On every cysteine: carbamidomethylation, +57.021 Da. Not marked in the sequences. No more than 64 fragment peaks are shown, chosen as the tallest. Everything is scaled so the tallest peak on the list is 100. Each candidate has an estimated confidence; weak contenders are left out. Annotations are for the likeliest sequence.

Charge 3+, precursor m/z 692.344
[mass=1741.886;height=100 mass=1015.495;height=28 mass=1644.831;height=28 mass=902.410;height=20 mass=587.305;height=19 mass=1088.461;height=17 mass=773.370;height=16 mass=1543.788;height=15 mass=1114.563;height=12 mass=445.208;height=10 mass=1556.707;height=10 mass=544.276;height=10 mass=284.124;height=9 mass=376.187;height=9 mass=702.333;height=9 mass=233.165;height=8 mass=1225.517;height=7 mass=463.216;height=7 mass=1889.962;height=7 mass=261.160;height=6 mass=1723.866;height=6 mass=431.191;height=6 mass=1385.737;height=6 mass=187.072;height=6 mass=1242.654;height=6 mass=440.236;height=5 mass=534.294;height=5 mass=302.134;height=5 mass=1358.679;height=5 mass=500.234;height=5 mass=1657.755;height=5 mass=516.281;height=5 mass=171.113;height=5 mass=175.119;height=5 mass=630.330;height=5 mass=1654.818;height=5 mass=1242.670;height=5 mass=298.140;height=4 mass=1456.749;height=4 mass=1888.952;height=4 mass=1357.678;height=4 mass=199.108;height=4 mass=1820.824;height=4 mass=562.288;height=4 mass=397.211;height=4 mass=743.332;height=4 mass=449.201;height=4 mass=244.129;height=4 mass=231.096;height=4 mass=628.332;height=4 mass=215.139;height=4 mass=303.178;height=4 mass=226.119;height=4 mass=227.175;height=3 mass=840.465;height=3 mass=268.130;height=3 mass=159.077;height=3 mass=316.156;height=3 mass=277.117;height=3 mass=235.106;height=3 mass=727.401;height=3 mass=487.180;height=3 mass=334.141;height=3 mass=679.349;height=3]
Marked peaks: y1 +R 175.119, y2 +Q 303.178, y3 +H 440.236, y4 +F 587.305, y5 +D 702.333, y6 +A 773.370, y7 +E 902.410, y8 +L 1015.495, y9 +V 1114.563, y10 +K 1242.654, y11 +D 1357.678, y11++ 679.349, y12 +V 1456.749, y13 +S 1543.788, y14 +T 1644.831, y15 +P 1741.886, y16 +F 1888.952, b2 +AD 187.072, b3 +F 334.141, b4 +P 431.191, y15-H2O 1723.866, a2 159.077, int(PT-CO) 171.113, int(PT) 199.108, int(DK) 244.129, int(SVD-H2O) 284.124, int(SVD) 302.134, int(PTSVD) 500.234, int(PTSVDK) 628.332, y11 iso1 1358.679, y16 iso1 1889.962
Interpretation: ADFPTSVDKVLEADFHQR
ID confidence: 99%
Molecular formula: C92H139N25O30
Bond coverage: 16 of 17
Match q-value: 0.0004
Protein match: Dolichyl-diphosphooligosaccharide--protein glycosyltransferase subunit 2 (NEMVEDRAFT_v1g245416, A7SI16)
Location: 416-433
Organism: Nematostella vectensis
Observed mass: 2074.010 Da
Residues whose order the peaks leave open: A1-D2

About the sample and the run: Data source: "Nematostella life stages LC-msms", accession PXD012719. Taxon: Nematostella vectensis. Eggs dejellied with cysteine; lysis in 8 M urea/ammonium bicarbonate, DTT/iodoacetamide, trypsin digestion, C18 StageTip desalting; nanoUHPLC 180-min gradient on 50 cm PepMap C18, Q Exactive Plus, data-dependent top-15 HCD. Enzymatic digestion was performed using trypsin. These are deconvoluted peaks, so an ion of higher charge, the precursor included, can appear at its 1+ m/z.